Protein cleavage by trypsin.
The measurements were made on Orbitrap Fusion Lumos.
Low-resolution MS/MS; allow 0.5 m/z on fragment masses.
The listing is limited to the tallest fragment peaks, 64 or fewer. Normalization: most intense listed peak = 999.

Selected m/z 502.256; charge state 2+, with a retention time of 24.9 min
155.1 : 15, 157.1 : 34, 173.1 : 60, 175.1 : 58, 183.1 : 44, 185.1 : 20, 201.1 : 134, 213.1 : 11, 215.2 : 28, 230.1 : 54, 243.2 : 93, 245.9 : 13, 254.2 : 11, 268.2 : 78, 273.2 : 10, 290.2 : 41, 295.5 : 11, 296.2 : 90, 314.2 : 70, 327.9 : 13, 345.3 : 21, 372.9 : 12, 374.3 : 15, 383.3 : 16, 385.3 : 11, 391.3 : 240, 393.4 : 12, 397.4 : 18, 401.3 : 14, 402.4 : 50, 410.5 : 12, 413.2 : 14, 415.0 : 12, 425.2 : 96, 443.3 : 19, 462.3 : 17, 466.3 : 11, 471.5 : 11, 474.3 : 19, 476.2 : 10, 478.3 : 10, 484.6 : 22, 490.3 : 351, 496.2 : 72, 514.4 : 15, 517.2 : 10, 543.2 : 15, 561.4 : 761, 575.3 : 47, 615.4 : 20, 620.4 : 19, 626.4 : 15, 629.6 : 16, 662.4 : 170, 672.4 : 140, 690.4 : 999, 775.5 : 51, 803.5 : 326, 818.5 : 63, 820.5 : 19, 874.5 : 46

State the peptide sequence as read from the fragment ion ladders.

Precursor m/z = 502.256, charge = 2+, neutral mass = 1002.497 Da.

y ladder as read from the C-terminus, with water plus a proton (19.018) as the base:
y1 175.1: +156.1 = R
y2 290.2: +115.1 = D
y3 391.3: +101.1 = T
y4 490.3: +99.0 = V
y5 561.4: +71.1 = A
y6 690.4: +129.0 = E
y7 803.5: +113.1 = L/I
y8 874.5: +71.0 = A
Last y ion to whole peptide (MH+): 129.0 = E

Beginning at a proton (1.007), read the b ions from the N-terminus:
b2 201.1: +200.1 = a gap (could be A + E, or L/I + S, or T + V, in either order)
b3 314.2: +113.1 = L/I

Peptide match EAIEAVTDR; calc. mass 1002.498 Da. The mass differences alone cannot distinguish L from I.

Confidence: secure, 99%
Annotated peaks: y1-H2O = 157.1, a2 = 173.1, y1 = 175.1, b2-H2O = 183.1, b2 = 201.1, y2 = 290.2, b3-H2O = 296.2, b3 = 314.2, y3 = 391.3, y7^2+ = 402.4, b4-H2O = 425.2, y4 = 490.3, b5-H2O = 496.2, y5 = 561.4, y6-H2O = 672.4, y6 = 690.4, y7 = 803.5, y8 = 874.5